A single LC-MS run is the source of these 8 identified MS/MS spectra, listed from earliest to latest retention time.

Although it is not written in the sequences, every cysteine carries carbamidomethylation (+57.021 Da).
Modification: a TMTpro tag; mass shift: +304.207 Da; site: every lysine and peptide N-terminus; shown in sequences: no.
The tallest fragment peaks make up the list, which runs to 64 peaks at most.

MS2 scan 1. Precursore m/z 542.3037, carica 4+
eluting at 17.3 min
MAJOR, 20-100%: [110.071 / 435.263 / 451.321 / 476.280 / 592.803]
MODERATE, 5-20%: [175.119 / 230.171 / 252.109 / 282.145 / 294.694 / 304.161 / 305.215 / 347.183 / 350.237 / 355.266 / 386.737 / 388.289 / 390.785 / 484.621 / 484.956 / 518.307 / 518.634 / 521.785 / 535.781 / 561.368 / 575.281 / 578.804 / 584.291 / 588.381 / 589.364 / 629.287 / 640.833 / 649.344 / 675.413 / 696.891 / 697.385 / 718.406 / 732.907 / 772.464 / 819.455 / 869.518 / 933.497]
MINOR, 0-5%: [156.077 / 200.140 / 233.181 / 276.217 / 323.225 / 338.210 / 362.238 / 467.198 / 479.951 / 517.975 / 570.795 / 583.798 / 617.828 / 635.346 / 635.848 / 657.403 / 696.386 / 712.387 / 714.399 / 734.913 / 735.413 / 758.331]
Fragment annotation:
  451.321 y1
  588.381 y2
  294.694 y2^2+
  675.413 y3
  338.210 y3^2+
  772.464 y4
  386.737 y4^2+
  869.518 y5
  435.263 y5^2+
  362.238 b1
  476.280 b2
  589.364 b3
  718.406 b4
  819.455 b5
  933.497 b6
  535.781 b7^2+
  592.803 b8^2+
  649.344 b9^2+
  657.403 y3-18
  583.798 b8-18^2+
  584.291 b8-17^2+
  640.833 b9-17^2+
  561.368 a3
  252.109 internal-NH
  282.145 internal-PPS
  467.198 internal-TNHN
  110.071 imm H
  305.215 tag ion
Hits:
#1 GNIETNHNLPPSHK (99%)

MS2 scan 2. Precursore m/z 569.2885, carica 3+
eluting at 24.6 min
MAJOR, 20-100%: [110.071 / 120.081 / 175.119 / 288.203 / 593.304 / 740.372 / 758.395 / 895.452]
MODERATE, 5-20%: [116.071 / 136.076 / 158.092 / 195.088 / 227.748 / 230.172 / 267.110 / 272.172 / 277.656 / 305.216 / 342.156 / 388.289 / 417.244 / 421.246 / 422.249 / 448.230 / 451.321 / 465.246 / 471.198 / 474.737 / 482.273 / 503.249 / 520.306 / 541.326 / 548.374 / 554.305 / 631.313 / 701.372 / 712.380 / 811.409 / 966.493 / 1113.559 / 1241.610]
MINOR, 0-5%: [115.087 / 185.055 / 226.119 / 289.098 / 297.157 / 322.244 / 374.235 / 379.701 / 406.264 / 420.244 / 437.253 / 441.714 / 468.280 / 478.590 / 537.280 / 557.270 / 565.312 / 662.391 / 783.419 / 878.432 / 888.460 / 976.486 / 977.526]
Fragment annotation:
  175.119 y1
  288.203 y2
  417.244 y3
  554.305 y4
  277.656 y4^2+
  701.372 y5
  758.395 y6
  379.701 y6^2+
  895.452 y7
  448.230 y7^2+
  966.493 y8
  1113.559 y9
  1241.610 y10
  465.246 b1
  593.304 b2
  740.372 b3
  811.409 b4
  474.737 b5^2+
  503.249 b6^2+
  158.092 y1-17
  537.280 y4-17
  878.432 y7-17
  437.253 a1
  565.312 a2
  712.380 a3
  783.419 a4
  195.088 internal-HG
  267.110 internal-HE
  342.156 internal-HGF
  471.198 internal-GFHE
  110.071 imm H
  120.081 imm F
  305.216 tag ion
Hits:
#1 CQFAHGFHELR (99%)

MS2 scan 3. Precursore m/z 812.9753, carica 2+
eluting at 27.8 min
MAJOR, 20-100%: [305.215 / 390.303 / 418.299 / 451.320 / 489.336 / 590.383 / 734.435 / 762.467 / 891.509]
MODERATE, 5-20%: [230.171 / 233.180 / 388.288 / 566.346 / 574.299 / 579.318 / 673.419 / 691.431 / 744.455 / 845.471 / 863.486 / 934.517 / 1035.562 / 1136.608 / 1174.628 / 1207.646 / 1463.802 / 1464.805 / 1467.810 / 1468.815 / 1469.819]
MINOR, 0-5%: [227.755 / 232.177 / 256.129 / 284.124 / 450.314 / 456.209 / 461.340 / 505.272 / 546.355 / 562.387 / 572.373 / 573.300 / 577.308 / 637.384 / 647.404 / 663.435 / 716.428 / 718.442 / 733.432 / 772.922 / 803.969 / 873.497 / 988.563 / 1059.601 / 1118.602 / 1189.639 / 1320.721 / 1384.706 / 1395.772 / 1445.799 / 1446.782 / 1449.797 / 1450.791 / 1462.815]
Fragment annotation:
  451.320 y1
  566.346 y2
  637.384 y3
  734.435 y4
  863.486 y5
  934.517 y6
  1035.562 y7
  1136.608 y8
  1207.646 y9
  418.299 b1
  489.336 b2
  590.383 b3
  691.431 b4
  762.467 b5
  891.509 b6
  988.563 b7
  1059.601 b8
  1174.628 b9
  716.428 y4-18
  845.471 y5-18
  1118.602 y8-18
  1189.639 y9-18
  572.373 b3-18
  673.419 b4-18
  744.455 b5-18
  873.497 b6-18
  390.303 a1
  461.340 a2
  562.387 a3
  663.435 a4
  803.969 precursor-18^2+
  284.124 internal-PAD
  305.215 tag ion
Hits:
#1 IATTAEPADK (99%)

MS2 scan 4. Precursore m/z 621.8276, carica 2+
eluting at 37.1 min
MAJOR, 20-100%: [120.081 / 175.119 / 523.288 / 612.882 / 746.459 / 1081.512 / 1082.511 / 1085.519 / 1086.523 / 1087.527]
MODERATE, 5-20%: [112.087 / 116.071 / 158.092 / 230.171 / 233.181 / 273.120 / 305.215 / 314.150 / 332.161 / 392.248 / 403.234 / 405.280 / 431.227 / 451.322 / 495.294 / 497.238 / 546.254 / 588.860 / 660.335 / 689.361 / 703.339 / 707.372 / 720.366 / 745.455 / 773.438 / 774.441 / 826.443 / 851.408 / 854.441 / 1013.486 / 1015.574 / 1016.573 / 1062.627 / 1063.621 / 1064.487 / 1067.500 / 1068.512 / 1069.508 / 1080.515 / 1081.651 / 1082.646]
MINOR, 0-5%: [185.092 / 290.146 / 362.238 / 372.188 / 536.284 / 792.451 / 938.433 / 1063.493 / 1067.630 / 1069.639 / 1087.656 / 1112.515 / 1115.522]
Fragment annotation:
  175.119 y1
  290.146 y2
  536.284 y4
  720.366 y6
  851.408 y7
  392.248 b1
  523.288 b2
  707.372 b4
  854.441 b5
  158.092 y1-17
  273.120 y2-17
  372.188 y3-17
  703.339 y6-17
  689.361 b4-18
  495.294 a2
  826.443 a5
  314.150 internal-PSF-18
  332.161 internal-PSF
  431.227 internal-PSFV
  546.254 internal-PSFVD
  112.087 imm R-17
  120.081 imm F
  305.215 tag ion
Hits:
#1 SMPSFVDR (99%)

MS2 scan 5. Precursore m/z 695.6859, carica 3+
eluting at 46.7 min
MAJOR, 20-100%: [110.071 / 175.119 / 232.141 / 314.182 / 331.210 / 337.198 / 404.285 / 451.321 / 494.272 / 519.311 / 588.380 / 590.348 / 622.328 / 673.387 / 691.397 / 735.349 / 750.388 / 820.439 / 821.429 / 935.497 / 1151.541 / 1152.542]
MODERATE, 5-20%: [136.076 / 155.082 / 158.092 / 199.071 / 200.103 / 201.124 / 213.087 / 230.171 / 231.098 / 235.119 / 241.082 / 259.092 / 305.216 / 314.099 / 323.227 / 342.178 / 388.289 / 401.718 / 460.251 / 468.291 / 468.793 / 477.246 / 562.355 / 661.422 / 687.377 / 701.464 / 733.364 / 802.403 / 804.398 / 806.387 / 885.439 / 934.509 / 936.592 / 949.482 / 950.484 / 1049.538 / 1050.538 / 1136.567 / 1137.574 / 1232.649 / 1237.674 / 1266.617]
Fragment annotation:
  175.119 y1
  331.210 y3
  494.272 y4
  622.328 y5
  750.388 y6
  821.429 y7
  934.509 y8
  1049.538 y9
  1136.567 y10
  404.285 b1
  519.311 b2
  590.348 b3
  691.397 b4
  820.439 b5
  949.482 b6
  1151.541 b8
  158.092 y1-17
  314.182 y3-17
  477.246 y4-17
  733.364 y6-17
  804.398 y7-17
  673.387 b4-18
  562.355 a3
  200.103 internal-AQ
  213.087 internal-TE-18
  231.098 internal-TE
  241.082 internal-EE-18
  259.092 internal-EE
  136.076 imm Y
  305.216 tag ion
  950.484 b6 M+1
  1152.542 b8 M+1
Hits:
#1 VDATEESDLAQQYGVR (99%)

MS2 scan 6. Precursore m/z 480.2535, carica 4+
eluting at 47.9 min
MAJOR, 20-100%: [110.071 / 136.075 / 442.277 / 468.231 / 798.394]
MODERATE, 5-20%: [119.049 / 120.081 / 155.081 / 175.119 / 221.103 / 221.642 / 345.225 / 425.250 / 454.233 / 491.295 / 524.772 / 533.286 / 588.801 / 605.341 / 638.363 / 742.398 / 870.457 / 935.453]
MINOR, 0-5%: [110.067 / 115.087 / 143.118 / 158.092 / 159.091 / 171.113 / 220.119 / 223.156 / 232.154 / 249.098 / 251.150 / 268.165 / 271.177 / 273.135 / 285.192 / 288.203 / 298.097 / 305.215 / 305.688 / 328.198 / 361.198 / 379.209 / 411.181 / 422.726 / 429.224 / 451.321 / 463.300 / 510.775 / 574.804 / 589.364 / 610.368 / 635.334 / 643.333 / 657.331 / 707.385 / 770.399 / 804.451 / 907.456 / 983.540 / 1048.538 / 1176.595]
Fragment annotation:
  175.119 y1
  288.203 y2
  345.225 y3
  442.277 y4
  221.642 y4^2+
  605.341 y5
  742.398 y6
  870.457 y7
  983.540 y8
  491.295 b1
  638.363 b2
  798.394 b3
  935.453 b4
  468.231 b4^2+
  1048.538 b5
  524.772 b5^2+
  1176.595 b6
  588.801 b6^2+
  657.331 b7^2+
  158.092 y1-17
  271.177 y2-17
  328.198 y3-17
  425.250 y4-17
  463.300 a1
  610.368 a2
  770.399 a3
  907.456 a4
  143.118 internal-GI-28
  155.081 internal-PG
  171.113 internal-GI
  223.156 internal-HI-28
  251.150 internal-HI
  268.165 internal-PGI
  298.097 internal-CH
  379.209 internal-HIQ
  411.181 internal-CHI
  110.071 imm H
  120.081 imm F
  136.075 imm Y
  159.091 imm W
  305.215 tag ion
Hits:
#1 WFCHIQHYPGIR (99%)

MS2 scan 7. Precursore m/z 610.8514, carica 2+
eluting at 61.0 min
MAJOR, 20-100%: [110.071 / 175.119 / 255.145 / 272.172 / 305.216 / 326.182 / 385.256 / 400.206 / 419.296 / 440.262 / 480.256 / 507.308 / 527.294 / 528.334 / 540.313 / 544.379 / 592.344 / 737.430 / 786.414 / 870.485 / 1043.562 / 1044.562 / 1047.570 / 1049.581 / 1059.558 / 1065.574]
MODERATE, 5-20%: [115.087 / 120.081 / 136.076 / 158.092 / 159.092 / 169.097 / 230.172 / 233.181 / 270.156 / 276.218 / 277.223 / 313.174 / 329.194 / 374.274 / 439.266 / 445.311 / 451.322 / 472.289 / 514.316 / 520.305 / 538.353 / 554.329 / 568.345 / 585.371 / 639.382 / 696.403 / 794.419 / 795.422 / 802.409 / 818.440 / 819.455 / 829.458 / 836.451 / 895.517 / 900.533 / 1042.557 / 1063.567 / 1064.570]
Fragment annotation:
  175.119 y1
  272.172 y2
  385.256 y3
  472.289 y4
  829.458 y7
  836.451 b5
  158.092 y1-17
  255.145 y2-17
  818.440 b5-18
  305.216 tag ion
Hits:
#1 SLM[Oxidation]PSIPR (90%)

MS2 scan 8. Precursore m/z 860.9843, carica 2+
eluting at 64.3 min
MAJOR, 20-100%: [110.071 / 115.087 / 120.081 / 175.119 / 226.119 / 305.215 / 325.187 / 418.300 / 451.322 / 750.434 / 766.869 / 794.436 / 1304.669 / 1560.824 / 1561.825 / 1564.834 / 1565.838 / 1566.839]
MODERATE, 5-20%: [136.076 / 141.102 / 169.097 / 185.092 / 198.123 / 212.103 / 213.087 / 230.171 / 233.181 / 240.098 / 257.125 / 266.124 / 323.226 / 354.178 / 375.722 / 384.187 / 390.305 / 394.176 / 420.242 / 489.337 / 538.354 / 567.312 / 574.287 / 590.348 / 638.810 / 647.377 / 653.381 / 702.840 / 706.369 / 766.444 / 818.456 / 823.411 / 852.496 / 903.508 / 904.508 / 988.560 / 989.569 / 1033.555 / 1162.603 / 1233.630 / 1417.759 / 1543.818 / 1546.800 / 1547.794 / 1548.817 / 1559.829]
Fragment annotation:
  175.119 y1
  903.508 y8
  418.300 b1
  489.337 b2
  818.456 b5
  988.560 b7
  390.305 a1
  305.215 tag ion
Hits:
#1 LAAEELGVVTMQR (90%)

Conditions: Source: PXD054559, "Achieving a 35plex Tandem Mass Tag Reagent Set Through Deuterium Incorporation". The sample was taken from Homo sapiens. Sample details: material: cells. The proteins underwent trypsin digestion. The technique used to fragment the peptides was HCD.